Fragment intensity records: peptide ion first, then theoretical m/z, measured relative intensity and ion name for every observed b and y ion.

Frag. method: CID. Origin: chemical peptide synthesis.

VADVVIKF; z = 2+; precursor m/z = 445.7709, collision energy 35
166.0863:58.0% y1
171.1128:29.0% b2
286.1397:21.0% b3
294.1812:30.0% y2
360.7182:2.0% y6^2
363.2314:31.0% b7^2
385.2082:32.0% b4
396.2367:2.0% y7^2
407.2653:29.0% y3
484.2766:32.0% b5
506.3337:56.0% y4
597.3607:74.0% b6
605.4021:18.0% y5
720.4291:100.0% y6
725.4556:81.0% b7
791.4662:14.0% y7

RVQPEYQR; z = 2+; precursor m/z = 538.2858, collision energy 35
175.1190:42.0% y1
256.1768:11.0% b2
298.1454:1.0% y4^2
303.1775:6.0% y2
384.2354:56.0% b3
387.2007:3.0% b6^2
410.7010:7.0% y6^2
451.2299:5.0% b7^2
460.2352:26.0% y7^2
466.2408:92.0% y3
481.2881:8.0% b4
610.3307:100.0% b5
692.3362:42.0% y5
773.3940:30.0% b6
820.3948:19.0% y6
901.4526:69.0% b7
919.4632:40.0% y7

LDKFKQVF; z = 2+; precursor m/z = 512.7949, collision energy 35
166.0863:16.0% y1
229.1183:11.0% b2
252.6445:2.0% b4^2
265.1547:10.0% y2
316.6920:2.0% b5^2
357.2133:9.0% b3
380.7213:4.0% b6^2
393.2133:5.0% y3
398.7394:66.0% y6^2
430.2554:100.0% b7^2
456.2529:18.0% y7^2
504.2816:96.0% b4
521.3082:8.0% y4
632.3766:16.0% b5
668.3766:28.0% y5
760.4352:13.0% b6
796.4716:12.0% y6
859.5036:20.0% b7
911.4985:4.0% y7

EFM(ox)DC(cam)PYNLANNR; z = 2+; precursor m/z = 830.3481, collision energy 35
289.1619:5.0% y2
403.2048:23.0% y3
424.1537:3.0% b3
474.2419:46.0% y4
539.1806:8.0% b4
561.2615:3.0% y9^2
587.3260:27.0% y5
692.2927:16.0% y11^2
699.2113:23.0% b5
701.3689:35.0% y6
765.8268:2.0% y12^2
864.4323:4.0% y7
959.3274:8.0% b7
961.4850:100.0% y8
1073.3702:5.0% b8
1121.5156:17.0% y9
1186.4543:11.0% b9
1236.5426:13.0% y10
1257.4915:7.0% b10
1371.5344:3.0% b11
1485.5773:1.0% b12

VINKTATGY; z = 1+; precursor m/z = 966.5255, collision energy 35
327.2027:13.0% b3
340.1503:2.0% y3
455.2976:33.0% b4
512.2351:6.0% y5
556.3453:52.0% b5
627.3824:64.0% b6
640.3301:25.0% y6
728.4301:100.0% b7
754.3730:49.0% y7
785.4516:58.0% b8
867.4570:3.0% y8

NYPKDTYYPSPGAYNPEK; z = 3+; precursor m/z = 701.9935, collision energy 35
278.1135:9.0% b2
373.2082:5.0% y3
438.2165:75.0% y8^2
441.7032:2.0% b7^2
481.7325:2.0% y9^2
487.2511:3.0% y4
523.2349:20.0% b8^2
530.2589:100.0% y10^2
571.7613:12.0% b9^2
611.7906:25.0% y11^2
615.2773:35.0% b10^2
618.2882:2.0% b5
650.3144:6.0% y5
663.8037:6.0% b11^2
692.3144:5.0% b12^2
693.3223:27.0% y12^2
719.3359:2.0% b6
721.3515:3.0% y6
727.8329:4.0% b13^2
743.8461:2.0% y13^2
778.3730:11.0% y7
801.3596:1.0% y14^2
809.3646:4.0% b14^2
865.4070:4.0% y15^2
866.3861:6.0% b15^2
875.4258:46.0% y8
882.3992:25.0% b7
913.9334:86.0% y16^2
914.9125:16.0% b16^2
962.4578:9.0% y9
979.4338:3.0% b17^2
1045.4625:85.0% b8
1059.5105:28.0% y10
1229.5474:16.0% b10

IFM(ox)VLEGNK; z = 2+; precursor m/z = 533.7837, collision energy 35
261.1557:22.0% y2
318.1772:18.0% y3
408.1952:26.0% b3
447.2198:29.0% y4
477.2417:25.0% y8^2
507.2636:21.0% b4
560.3038:27.0% y5
620.3477:32.0% b5
659.3723:44.0% y6
749.3902:33.0% b6
806.4077:100.0% y7
920.4546:8.0% b8
953.4761:10.0% y8

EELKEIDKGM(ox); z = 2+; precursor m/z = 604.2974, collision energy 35
223.0747:14.0% y2
259.0925:13.0% b2
351.1697:29.0% y3
354.6653:6.0% y6^2
372.1765:7.0% b3
418.7128:14.0% y7^2
466.1966:31.0% y4
475.2548:100.0% y8^2
493.2637:2.0% b8^2
500.2715:4.0% b4
521.7744:1.0% b9^2
539.7761:11.0% y9^2
579.2807:42.0% y5
629.3141:7.0% b5
708.3232:71.0% y6
742.3981:8.0% b6
836.4182:23.0% y7
857.4251:18.0% b7
949.5023:11.0% y8
985.5201:11.0% b8
1042.5415:5.0% b9

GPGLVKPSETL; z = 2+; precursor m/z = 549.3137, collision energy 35
212.1030:8.0% b3
233.1496:19.0% y2
325.1870:29.0% b4
362.1922:1.0% y3
424.2554:65.0% b5
433.2425:3.0% b9^2
443.7658:1.0% y8^2
449.2242:1.0% y4
472.2766:2.0% y9^2
483.7664:46.0% b10^2
520.8030:10.0% y10^2
552.3504:1.0% b6
674.3719:65.0% y6
736.4352:4.0% b8
773.4404:100.0% y7
865.4778:49.0% b9
886.5244:5.0% y8
943.5459:10.0% y9
966.5255:21.0% b10

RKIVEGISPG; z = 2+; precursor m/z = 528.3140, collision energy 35
173.0921:49.0% y2
260.1241:38.0% y3
398.2874:6.0% b3
430.2296:2.0% y5
442.2716:16.0% b8^2
490.7980:10.0% b9^2
497.3558:8.0% b4
559.2722:2.0% y6
626.3984:11.0% b5
658.3406:1.0% y7
683.4199:3.0% b6
771.4247:2.0% y8
796.5040:76.0% b7
883.5359:100.0% b8

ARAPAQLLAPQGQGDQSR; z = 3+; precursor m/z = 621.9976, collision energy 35
262.1510:3.0% y2
298.1692:2.0% b6^2
299.1826:1.0% b3
354.7112:12.0% b7^2
390.2096:17.0% y3
411.2532:40.0% b8^2
438.2019:7.0% y8^2
446.7718:100.0% b9^2
467.2725:1.0% b5
486.7283:86.0% y9^2
495.2982:2.0% b10^2
505.2365:2.0% y4
522.2469:28.0% y10^2
559.3275:11.0% b11^2
562.2579:12.0% y5
578.7889:4.0% y11^2
587.8382:8.0% b12^2
595.3311:4.0% b6
651.8675:15.0% b13^2
680.3782:3.0% b14^2
690.3165:12.0% y6
708.4152:8.0% b7
737.8917:2.0% b15^2
747.3380:8.0% y7
801.9210:6.0% b16^2
818.9237:2.0% y16^2
821.4992:12.0% b8
845.4370:3.0% b17^2
875.3966:2.0% y8
892.5363:48.0% b9
972.4493:65.0% y9
1043.4865:10.0% y10

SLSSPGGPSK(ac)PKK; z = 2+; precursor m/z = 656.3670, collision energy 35
201.1234:9.0% b2
275.2078:10.0% y2
288.1554:3.0% b3
372.2605:24.0% y3
375.1874:2.0% b4
392.2398:3.0% y7^2
420.7505:3.0% y8^2
469.2769:95.0% y9^2
470.7404:2.0% b10^2
472.2402:1.0% b5
512.7929:40.0% y10^2
542.3661:5.0% y4
556.3090:69.0% y11^2
583.3142:2.0% b12^2
586.2831:2.0% b7
612.8510:4.0% y12^2
629.3981:6.0% y5
726.4509:14.0% y6
783.4723:10.0% y7
840.4938:13.0% y8
937.5466:100.0% y9
940.4734:12.0% b10
1024.5786:9.0% y10
1037.5262:2.0% b11
1111.6106:18.0% y11
1165.6212:6.0% b12